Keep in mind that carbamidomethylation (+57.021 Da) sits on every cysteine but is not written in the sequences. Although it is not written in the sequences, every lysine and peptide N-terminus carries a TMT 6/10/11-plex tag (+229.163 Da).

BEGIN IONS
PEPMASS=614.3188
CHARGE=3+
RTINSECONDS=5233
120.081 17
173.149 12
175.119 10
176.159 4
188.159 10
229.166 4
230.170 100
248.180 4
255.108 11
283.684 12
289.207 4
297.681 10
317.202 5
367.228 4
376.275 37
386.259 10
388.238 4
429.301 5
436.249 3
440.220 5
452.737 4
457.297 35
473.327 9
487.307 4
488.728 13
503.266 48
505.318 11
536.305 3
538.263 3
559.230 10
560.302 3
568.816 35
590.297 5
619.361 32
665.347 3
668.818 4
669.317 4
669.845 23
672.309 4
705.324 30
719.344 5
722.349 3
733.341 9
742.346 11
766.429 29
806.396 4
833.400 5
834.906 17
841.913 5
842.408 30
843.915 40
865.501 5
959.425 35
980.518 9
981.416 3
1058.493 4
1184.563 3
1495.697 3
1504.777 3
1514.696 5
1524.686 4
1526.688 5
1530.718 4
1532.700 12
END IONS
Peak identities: 376.275 y(1) +K | 505.318 y(2) +E | 619.361 y(3) +N | 766.429 y(4) +F | 865.501 y(5) +V | 980.518 y(6) +D | 568.816 y(7)(2+) +R | 669.845 y(9)(2+) +SD | 317.202 b(1) +S | 388.238 b(2) +A | 503.266 b(3) +D | 590.297 b(4) +S | 705.324 b(5) +D | 488.728 b(7)(2+) +RD | 538.263 b(8)(2+) +V | 668.818 b(10)(2+) +FN | 733.341 b(11)(2+) +E | 487.307 y(2)-18 | 560.302 y(7)-17(2+) | 959.425 b(7)-17 | 1058.493 b(8)-17 | 289.207 a(1) | 120.081 imm(F) | 230.170 cleaved tag | 669.317 b(10)(2+) isotope
Best hit: SADSDRDVFNEK (near certain)
Mods: only the fixed ones | Calculated monoisotopic mass: 1839.9369 Da | Mass error: -1.2 ppm | Matched intensity: 58% | Bond coverage: 11 of 11 | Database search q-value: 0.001 | Protein match: Peptidylprolyl isomerase domain and WD repeat-containing protein 1 (PPWD1, Q96BP3) | Location: 461-472 | Taxon: Homo sapiens | Measured neutral mass: 1839.935 Da

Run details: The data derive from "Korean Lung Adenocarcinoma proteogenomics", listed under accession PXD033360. The biological material was derived from Homo sapiens. Conditions of this sample: material: lung tissue; clinical group: never-smoker lung adenocarcinoma without EGFR or ALK alteration; extract: tryptic peptides, high-pH reversed-phase fraction, global proteome; fraction: 12. The digestion used trypsin. These are HCD spectra acquired on Q Exactive.